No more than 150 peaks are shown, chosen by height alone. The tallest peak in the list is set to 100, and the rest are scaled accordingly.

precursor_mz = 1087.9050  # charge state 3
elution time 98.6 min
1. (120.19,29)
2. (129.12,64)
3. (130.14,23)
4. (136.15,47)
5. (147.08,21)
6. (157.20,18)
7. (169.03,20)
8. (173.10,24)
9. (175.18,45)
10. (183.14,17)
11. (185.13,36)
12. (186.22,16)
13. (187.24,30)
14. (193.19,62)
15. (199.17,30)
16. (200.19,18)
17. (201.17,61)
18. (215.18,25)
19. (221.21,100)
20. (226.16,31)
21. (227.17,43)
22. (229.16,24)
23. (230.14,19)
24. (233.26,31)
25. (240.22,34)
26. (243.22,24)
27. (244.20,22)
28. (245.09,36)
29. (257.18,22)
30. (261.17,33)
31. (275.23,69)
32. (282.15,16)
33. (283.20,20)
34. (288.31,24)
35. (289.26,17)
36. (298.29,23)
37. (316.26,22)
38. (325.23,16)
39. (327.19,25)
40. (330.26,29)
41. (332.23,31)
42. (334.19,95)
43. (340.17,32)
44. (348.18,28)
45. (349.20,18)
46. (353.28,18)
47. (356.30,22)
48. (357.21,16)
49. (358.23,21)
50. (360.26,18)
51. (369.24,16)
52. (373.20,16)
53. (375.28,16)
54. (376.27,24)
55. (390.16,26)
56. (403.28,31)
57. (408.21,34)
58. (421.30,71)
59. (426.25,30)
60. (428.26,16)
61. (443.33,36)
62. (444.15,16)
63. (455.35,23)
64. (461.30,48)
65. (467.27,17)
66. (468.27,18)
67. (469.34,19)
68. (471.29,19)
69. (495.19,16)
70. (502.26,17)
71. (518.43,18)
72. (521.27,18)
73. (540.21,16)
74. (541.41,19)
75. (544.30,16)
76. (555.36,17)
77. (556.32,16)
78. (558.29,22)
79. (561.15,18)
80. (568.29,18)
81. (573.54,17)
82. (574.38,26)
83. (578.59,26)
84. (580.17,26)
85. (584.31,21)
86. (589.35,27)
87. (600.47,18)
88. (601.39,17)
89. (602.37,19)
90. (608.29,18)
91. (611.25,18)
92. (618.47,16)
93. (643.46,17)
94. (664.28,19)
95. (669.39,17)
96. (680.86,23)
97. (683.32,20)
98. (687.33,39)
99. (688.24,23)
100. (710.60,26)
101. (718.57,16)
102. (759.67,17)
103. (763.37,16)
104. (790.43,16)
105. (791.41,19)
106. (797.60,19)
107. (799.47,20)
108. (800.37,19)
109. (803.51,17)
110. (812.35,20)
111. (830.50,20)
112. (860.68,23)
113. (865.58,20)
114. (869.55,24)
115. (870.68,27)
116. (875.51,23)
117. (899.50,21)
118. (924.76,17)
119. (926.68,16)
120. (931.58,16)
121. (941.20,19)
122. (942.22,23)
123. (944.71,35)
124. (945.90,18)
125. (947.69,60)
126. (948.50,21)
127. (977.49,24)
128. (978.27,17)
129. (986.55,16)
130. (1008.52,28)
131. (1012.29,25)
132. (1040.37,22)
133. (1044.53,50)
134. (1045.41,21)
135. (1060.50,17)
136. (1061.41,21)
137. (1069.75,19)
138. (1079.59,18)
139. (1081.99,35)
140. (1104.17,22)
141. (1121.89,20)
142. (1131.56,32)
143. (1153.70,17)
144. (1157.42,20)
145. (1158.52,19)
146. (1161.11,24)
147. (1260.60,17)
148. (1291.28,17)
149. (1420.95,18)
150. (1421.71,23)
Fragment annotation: y(1) +K = 147.08, y(2) +K = 275.23, y(3) +D = 390.16, y(4) +A = 461.30, y(5) +L = 574.38, y(6) +L = 687.33, y(8) +FI = 947.69, y(9) +P = 1044.53, y(10) +S = 1131.56, y(11) +E = 1260.60, y(19) 2+ = 1040.37, y(20) 2+ +K = 1104.17, y(21) 2+ +N = 1161.11, y(23) 2+ +FI = 1291.28, b(2) +GY = 221.21, b(3) +L = 334.19, b(4) +S = 421.30, b(5) +P = 518.43, b(16) 2+ = 869.55, y(1)-H2O = 129.12, b(4)-H2O = 403.28, a(2) = 193.19, precursor-H2O 3+ = 1081.99, Imm-F = 120.19, Imm-Y = 136.15, y(8) 13C = 948.50, y(9) 13C = 1045.41
Sequence: GYLSPYFINKPETGAVELESPFILLADKK + a sodium ion in place of a proton (+21.982 Da) (site open) - good, 90%
Observed mass: 3260.693 Da

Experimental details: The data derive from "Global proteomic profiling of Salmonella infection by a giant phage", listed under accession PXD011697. Conditions of this sample: organism: Salmonella enterica serovar Typhimurium; material: cells; medium: M9CA medium with glucose. Digestion protease: trypsin. The experiment used Orbitrap Fusion Lumos as its mass spectrometer. Fragment tolerance: 0.5 m/z.